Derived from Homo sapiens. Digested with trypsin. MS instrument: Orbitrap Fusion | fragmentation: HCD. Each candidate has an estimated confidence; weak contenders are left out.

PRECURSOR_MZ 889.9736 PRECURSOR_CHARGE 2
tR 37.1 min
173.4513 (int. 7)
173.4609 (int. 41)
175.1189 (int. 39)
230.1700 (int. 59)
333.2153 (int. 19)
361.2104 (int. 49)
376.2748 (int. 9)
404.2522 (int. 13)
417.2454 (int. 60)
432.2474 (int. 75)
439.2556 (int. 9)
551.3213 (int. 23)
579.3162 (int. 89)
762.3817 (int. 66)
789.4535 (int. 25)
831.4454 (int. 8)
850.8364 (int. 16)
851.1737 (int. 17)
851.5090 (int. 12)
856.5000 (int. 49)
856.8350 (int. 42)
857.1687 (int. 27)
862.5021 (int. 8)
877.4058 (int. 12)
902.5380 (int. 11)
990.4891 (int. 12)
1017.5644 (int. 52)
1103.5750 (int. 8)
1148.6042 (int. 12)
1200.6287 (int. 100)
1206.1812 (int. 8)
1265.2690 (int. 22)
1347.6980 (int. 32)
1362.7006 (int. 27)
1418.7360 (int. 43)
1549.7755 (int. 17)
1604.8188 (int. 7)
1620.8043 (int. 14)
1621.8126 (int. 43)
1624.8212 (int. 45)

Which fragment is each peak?
175.1189 y1 +R, 417.2454 y3 +LE, 762.3817 y6 +MVD, 877.4058 y7 +D, 990.4891 y8 +L, 1103.5750 y9 +L, 1200.6287 y10 +P, 1347.6980 y11 +F, 1418.7360 y12 +A, 361.2104 b1 +(tmt)-M, 432.2474 b2 +A, 579.3162 b3 +F, 789.4535 b5 +PL, 902.5380 b6 +L, 1017.5644 b7 +D, 1148.6042 b8 +M, 1362.7006 b10 +VD, 1604.8188 b12 +LE, 333.2153 a1, 404.2522 a2, 551.3213 a3, 439.2556 int. PLLD, 230.1700 tag ion

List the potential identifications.
(tmt)-MAFPLLDMVDLER (99%)

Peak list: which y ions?
y1, y3, y6, y7, y8, y9, y10, y11 and y12.

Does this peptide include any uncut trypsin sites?
None.

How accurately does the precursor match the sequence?
m/z calculated: 889.9728. Resulting error: +1.0 ppm.